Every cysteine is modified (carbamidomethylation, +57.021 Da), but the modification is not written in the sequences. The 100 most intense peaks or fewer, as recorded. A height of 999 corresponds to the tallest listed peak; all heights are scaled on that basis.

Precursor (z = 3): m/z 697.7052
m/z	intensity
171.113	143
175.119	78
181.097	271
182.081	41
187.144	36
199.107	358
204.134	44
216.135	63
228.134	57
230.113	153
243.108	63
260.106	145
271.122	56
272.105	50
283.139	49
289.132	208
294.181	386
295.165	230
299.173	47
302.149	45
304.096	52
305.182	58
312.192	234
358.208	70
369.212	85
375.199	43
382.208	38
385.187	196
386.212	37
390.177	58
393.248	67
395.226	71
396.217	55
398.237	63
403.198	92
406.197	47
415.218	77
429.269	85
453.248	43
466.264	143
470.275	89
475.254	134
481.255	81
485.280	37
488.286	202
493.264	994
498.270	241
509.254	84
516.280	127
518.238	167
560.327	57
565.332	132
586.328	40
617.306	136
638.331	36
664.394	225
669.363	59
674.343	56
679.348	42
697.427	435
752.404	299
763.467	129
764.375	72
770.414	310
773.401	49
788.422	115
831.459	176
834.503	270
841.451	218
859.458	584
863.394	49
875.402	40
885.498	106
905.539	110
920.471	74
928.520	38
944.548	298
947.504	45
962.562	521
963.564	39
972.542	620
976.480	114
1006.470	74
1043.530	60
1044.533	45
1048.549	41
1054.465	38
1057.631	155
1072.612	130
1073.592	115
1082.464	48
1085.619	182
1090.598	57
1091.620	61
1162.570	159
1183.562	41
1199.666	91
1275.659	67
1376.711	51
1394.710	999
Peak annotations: 230.113 y2, 358.208 y3, 518.238 y4, 617.306 y5, 764.375 y6, 1006.470 y8, 485.280 b5, 586.328 b6, 788.422 b8, 859.458 b9, 972.542 b10, 1085.619 b11, 1199.666 b12, 875.402 y7-NH3, 669.363 b7-H2O, 770.414 b8-H2O, 841.451 b9-H2O, 831.459 a9, 944.548 a10, 1057.631 a11, 375.199 int(QFV), 390.177 int(NQF)
ID: RGISATTTALLNQFVCKPN
Match probability: 99%
Molecular formula: C90H151N27O28S
Calculated mass: 2090.0943 Da
Precursor error: -0.2 ppm
Matched intensity: 26%
Backbone bonds with an ion: 12 of 18
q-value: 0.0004
Neutral mass: 2090.094 Da
Termini: one end was not made by the enzyme

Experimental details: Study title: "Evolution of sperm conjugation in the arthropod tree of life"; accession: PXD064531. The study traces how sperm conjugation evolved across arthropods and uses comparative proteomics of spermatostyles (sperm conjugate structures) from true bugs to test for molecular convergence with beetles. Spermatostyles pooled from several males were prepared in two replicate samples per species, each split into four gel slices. Conditions of this sample: organism: Cuerna striata; material: spermatostyles (pooled from several males); extract: SDS-PAGE gel slice, in-gel tryptic digest; fraction: gel slice 3. The protease used was trypsin. Acquisition was done on Orbitrap Fusion Lumos.